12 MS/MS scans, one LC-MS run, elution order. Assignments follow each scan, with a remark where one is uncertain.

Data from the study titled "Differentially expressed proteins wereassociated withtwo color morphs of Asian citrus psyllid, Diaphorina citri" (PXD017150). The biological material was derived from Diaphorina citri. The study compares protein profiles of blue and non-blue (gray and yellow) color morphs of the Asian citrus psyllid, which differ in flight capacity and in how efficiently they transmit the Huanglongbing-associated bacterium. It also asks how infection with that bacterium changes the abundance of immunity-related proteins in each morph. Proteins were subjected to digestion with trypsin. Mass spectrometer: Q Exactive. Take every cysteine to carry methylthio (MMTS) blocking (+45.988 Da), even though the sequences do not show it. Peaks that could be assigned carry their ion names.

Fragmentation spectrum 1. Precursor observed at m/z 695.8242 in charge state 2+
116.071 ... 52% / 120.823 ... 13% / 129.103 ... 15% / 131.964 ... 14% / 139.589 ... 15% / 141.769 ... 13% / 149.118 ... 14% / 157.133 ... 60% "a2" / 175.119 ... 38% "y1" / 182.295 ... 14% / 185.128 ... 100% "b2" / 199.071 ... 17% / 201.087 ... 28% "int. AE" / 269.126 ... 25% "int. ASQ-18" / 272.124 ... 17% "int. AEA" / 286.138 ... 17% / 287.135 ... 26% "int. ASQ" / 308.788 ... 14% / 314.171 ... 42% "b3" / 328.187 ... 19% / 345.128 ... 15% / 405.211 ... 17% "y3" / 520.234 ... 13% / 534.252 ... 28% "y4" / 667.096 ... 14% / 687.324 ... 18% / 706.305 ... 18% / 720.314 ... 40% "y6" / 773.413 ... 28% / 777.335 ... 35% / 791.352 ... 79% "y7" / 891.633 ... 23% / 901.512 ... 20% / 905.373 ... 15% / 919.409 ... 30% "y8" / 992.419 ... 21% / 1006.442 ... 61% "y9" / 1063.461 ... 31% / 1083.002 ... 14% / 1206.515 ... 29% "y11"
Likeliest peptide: LAEASQAADESE[+14.0157]R
Conf.: more likely than not, 75%
Alternatives: LAEASQAADE[+14.0157]SER (less likely, 10%)
Positional isomers that this scan does not fully resolve.
Protein match: Eukaryotic translation initiation factor 5B isoform X1 (LOC103506877, A0A3Q0IMY8) | Residues: 486-498

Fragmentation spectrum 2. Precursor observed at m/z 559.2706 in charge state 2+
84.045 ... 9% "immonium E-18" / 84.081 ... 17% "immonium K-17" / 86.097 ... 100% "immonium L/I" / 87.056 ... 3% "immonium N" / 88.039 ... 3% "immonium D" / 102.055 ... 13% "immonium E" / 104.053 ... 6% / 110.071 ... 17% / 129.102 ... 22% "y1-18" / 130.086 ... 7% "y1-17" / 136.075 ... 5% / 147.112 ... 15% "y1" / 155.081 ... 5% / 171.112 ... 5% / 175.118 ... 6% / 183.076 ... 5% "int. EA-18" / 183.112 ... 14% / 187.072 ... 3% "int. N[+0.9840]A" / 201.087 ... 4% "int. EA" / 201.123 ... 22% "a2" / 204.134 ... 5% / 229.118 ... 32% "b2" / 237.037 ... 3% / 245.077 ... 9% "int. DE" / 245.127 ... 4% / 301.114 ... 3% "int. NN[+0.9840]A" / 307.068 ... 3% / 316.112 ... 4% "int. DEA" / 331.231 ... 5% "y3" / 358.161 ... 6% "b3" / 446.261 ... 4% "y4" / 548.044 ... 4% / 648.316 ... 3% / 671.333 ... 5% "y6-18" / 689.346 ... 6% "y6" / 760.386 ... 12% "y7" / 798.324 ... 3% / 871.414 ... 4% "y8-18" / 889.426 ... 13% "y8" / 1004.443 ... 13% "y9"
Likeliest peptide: LDEAENN[+0.9840]ALK
Conf.: highly likely, 95%
Calculated mass: 1116.5299 Da | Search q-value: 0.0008 | Protein match: Myosin heavy chain, muscle-like (LOC103512418, A0A3Q0IZQ4) | Residues: 1064-1073

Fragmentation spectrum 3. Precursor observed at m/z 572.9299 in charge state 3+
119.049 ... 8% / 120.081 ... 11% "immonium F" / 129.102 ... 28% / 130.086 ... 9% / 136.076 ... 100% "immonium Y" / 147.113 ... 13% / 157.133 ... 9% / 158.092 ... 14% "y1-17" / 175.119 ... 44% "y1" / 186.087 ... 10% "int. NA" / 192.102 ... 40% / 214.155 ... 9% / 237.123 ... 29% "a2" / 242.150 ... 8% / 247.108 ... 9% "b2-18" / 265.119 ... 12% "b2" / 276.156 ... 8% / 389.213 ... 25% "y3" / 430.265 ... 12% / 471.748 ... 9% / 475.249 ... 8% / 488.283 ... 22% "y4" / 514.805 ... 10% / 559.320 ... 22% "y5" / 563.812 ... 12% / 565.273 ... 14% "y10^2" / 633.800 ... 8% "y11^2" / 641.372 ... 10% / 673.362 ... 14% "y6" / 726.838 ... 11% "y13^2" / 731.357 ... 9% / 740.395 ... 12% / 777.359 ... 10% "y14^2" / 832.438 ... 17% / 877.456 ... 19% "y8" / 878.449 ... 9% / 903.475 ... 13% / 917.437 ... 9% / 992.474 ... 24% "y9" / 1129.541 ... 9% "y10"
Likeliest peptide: YTADHHN[+0.9840]GFNAVVDR
Conf.: almost certain, 98%
Calculated mass: 1715.7652 Da | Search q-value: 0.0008 | Protein match: Cuticle protein 7-like (LOC103518903, A0A1S3DI95)

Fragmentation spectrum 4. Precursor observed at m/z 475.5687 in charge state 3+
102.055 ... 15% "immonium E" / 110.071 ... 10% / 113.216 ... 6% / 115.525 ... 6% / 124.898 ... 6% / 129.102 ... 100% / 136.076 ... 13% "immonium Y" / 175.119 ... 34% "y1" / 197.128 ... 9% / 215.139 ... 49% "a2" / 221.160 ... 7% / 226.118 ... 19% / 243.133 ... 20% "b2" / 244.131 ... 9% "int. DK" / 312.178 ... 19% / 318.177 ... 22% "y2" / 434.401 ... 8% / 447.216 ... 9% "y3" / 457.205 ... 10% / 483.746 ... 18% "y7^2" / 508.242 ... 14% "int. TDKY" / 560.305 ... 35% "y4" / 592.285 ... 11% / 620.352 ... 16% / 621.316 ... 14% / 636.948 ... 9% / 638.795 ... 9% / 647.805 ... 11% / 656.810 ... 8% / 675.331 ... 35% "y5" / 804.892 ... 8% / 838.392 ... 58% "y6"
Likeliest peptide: LETDKYDLEE[+14.0157]R
Conf.: highly likely, 85%
Calculated mass: 1423.6831 Da | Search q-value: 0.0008

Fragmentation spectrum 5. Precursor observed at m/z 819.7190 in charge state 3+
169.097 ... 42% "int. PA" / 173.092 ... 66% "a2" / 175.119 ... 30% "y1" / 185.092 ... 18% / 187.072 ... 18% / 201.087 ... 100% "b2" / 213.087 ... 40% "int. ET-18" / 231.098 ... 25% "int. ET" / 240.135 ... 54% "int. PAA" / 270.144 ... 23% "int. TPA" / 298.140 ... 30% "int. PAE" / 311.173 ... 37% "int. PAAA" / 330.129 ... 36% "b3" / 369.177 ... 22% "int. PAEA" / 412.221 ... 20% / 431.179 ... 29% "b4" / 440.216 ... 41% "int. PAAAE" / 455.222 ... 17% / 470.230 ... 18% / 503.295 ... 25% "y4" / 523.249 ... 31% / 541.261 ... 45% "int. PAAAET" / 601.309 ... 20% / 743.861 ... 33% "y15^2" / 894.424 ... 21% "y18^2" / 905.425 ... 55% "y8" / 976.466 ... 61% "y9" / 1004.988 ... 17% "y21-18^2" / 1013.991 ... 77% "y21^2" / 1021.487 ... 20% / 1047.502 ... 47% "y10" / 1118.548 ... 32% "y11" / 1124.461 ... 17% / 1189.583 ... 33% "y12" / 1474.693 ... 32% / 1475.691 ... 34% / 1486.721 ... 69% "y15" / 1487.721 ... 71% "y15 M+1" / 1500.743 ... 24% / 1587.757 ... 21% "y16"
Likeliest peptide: GE[+14.0157]ETPAAAETPAEAAAASAEDEAKR
Conf.: about even, 60%
Alternatives: GEE[+14.0157]TPAAAETPAEAAAASAEDEAKR (less likely, 25%)
Positional isomers that this scan does not fully resolve.
Protein match: Skin secretory protein xP2-like isoform X1 (LOC103514141, A0A1S3D9I6) | Residues: 2-26

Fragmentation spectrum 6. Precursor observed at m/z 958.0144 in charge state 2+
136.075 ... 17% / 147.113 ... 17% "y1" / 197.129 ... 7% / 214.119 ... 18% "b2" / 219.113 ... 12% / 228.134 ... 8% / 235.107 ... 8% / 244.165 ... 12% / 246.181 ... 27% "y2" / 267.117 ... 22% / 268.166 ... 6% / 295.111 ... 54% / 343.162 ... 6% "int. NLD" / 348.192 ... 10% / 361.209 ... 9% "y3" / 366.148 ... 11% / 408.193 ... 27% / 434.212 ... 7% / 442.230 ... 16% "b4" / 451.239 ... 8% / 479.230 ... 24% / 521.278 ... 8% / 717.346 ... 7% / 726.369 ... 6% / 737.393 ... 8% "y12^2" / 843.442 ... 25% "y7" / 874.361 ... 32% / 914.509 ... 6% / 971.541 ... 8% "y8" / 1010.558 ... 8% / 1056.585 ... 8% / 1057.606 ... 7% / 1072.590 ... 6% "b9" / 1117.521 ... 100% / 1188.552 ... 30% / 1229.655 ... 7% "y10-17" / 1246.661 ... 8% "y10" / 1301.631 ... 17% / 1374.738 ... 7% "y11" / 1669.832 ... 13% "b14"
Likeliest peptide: VNLDVQQFKPE[+14.0157]EIDVK
Conf.: about even, 45%
Alternatives: VNLDVQQFKPEE[+14.0157]IDVK (about even, 45%)
Positional isomers that this scan does not fully resolve.
Protein match: Alpha-crystallin A chain-like (LOC103512951, A0A1S3D7B6) | Residues: 77-92

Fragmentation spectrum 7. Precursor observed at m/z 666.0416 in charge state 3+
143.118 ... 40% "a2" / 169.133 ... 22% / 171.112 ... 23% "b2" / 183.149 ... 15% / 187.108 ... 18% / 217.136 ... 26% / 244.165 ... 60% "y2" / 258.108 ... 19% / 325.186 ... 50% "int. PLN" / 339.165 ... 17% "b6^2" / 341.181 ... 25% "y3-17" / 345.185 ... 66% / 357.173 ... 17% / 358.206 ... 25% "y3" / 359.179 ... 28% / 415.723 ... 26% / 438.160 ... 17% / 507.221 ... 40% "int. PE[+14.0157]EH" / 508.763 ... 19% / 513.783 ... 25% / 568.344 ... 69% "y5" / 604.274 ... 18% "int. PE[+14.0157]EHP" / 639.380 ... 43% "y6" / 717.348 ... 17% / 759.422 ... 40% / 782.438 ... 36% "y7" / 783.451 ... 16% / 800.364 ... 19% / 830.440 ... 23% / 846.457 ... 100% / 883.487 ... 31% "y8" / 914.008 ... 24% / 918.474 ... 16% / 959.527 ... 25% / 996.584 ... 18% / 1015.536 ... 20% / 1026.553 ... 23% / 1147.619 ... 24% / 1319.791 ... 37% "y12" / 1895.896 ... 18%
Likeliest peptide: VAPE[+14.0157]EHPILLTE[+14.0157]APLNPK
Conf.: about even, 45%
Alternatives: VAPEE[+14.0157]HPILLTE[+14.0157]APLNPK (about even, 45%)
Positional isomers that this scan does not fully resolve.
Protein match: Actin, muscle isoform X1 (LOC103506086, A0A1S3CVP9) | Residues: 97-114

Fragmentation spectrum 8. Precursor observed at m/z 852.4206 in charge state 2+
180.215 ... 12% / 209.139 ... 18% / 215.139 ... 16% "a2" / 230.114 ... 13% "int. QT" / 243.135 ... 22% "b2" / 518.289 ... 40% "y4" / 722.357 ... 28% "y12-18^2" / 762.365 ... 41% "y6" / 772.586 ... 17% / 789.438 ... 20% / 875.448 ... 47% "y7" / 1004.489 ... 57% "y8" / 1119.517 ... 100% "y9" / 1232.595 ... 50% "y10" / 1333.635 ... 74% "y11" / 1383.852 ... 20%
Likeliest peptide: LEQTLDELEDSLE[+14.0157]R
Conf.: more likely than not, 75%
Alternatives: LEQTLDELE[+14.0157]DSLER (less likely, 5%)
Positional isomers that this scan does not fully resolve.

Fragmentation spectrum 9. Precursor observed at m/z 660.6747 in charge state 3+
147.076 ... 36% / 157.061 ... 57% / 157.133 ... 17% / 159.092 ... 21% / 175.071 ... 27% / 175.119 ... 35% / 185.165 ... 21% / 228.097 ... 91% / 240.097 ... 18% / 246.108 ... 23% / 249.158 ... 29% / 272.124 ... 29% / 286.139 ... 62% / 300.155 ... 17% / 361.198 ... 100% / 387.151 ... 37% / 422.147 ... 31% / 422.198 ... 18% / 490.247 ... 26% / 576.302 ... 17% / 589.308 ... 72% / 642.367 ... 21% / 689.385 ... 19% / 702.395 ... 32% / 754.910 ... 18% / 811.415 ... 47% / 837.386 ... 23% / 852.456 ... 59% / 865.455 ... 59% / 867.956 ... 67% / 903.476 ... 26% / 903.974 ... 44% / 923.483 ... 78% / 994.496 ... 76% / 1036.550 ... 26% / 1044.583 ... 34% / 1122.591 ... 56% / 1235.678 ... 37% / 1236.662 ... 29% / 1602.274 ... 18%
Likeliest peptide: no confident match

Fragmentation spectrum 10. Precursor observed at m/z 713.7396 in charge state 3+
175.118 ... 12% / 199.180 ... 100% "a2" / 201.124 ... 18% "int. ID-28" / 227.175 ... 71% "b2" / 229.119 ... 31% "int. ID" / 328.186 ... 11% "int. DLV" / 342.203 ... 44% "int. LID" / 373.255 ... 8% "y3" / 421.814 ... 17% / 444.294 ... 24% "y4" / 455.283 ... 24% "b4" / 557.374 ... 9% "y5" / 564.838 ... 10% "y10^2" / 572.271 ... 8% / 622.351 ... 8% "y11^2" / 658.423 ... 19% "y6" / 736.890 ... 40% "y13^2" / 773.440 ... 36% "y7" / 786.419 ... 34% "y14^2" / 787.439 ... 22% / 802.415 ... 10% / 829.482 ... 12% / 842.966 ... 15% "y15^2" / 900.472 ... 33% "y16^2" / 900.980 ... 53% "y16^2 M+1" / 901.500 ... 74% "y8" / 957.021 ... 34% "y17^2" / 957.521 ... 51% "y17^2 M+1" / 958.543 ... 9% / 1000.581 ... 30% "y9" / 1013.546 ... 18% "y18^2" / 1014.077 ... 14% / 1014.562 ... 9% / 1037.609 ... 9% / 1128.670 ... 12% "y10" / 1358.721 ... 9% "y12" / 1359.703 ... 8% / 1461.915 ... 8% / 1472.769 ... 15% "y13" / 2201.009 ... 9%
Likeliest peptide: ILIDLVNDDKVQDTLAALR[+14.0157]
Conf.: about even, 50%

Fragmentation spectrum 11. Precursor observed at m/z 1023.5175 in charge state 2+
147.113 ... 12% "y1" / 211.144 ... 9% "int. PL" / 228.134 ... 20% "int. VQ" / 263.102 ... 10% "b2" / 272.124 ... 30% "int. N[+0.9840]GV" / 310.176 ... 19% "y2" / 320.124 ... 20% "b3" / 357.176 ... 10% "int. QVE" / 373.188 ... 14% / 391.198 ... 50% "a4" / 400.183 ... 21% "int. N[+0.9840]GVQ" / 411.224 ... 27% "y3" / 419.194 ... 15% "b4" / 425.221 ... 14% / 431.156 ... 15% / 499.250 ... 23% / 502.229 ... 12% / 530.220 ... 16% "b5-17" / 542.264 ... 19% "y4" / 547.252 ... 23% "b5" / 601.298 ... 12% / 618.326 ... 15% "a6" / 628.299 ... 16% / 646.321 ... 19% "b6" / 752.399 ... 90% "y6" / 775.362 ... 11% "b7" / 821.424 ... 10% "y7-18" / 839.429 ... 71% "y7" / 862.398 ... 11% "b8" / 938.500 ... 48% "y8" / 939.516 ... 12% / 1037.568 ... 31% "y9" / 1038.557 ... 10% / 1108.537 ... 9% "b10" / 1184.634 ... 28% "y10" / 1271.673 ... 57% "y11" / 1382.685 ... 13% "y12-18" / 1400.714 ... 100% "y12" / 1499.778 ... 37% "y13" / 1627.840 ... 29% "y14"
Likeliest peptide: FN[+0.9840]GVQVESFVVSPLMTYK
Conf.: almost certain, 98%
Calculated mass: 2045.0180 Da | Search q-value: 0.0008

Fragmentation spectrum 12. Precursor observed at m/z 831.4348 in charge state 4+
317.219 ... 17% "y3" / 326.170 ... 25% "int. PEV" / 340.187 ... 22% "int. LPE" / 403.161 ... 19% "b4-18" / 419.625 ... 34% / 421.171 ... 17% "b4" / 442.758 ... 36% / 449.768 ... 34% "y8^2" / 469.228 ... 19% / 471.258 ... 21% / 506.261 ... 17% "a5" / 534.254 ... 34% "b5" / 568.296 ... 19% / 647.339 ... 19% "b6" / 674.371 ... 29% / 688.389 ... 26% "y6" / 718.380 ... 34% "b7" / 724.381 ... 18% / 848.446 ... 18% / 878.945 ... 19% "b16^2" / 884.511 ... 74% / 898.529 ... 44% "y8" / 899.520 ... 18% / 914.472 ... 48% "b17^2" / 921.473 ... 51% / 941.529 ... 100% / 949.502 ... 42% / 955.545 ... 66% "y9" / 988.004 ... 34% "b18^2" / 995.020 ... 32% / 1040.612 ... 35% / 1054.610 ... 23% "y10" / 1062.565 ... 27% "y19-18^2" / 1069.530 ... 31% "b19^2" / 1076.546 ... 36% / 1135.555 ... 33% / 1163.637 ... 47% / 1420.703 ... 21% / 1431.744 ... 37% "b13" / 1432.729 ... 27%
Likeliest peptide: GFSEILAGKYDHLPEVAFYMVGPIEE[+14.0157]VVAK
Conf.: less likely, 15%
Alternatives: GFSEILAGKYDHLPEVAFYMVGPIE[+14.0157]EVVAK (less likely, 15%)
Positional isomers that this scan does not fully resolve.